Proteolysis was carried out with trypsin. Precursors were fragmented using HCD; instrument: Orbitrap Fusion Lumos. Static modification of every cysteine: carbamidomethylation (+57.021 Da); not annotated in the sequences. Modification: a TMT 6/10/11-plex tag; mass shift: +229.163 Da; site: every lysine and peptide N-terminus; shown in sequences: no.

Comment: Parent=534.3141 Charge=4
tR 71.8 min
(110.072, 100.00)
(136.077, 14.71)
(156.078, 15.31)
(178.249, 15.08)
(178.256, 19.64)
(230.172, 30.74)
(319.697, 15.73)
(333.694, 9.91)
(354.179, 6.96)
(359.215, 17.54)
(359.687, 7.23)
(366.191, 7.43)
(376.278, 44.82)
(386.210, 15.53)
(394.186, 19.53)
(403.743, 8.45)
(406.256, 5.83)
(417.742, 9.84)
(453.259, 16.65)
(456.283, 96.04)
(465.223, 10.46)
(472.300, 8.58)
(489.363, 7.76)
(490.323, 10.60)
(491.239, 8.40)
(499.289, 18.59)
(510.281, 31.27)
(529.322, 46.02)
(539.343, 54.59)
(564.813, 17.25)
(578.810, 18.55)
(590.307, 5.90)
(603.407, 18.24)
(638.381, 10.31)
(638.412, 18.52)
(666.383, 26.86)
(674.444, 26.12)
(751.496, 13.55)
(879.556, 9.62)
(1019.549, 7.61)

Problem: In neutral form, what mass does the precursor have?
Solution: First m/z − 1.00728, then × 4: 2133.227 Da.

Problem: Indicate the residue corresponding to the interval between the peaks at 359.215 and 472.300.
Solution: Observed 113.085, residue mass 113.084, matched to leucine or isoleucine (L/I).

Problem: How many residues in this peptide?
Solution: Its length is 15 residues.

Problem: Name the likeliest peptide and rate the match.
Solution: ELGHPAANHVQLVYK
Conf.: 0.99

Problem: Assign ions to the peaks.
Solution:
  376.278 y1
  539.343 y2
  638.412 y3
  751.496 y4
  879.556 y5
  359.215 b1
  472.300 b2
  529.322 b3
  666.383 b4
  333.694 b4^2
  417.742 b6^2
  453.259 b7^2
  1019.549 b8
  510.281 b8^2
  578.810 b9^2
  386.210 b9^3
  354.179 internal-PAAN
  394.186 internal-AANH
  491.239 internal-PAANH
  590.307 internal-PAANHV
  110.072 immonium H
  136.077 immonium Y
  230.172 intact tag

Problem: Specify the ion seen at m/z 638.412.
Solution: At m/z 638.412 the ion is y3, which denotes the last 3 residues (VYK), charge 1+.

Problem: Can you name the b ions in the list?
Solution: b1, b2, b3, b4, b6, b7, b8 and b9.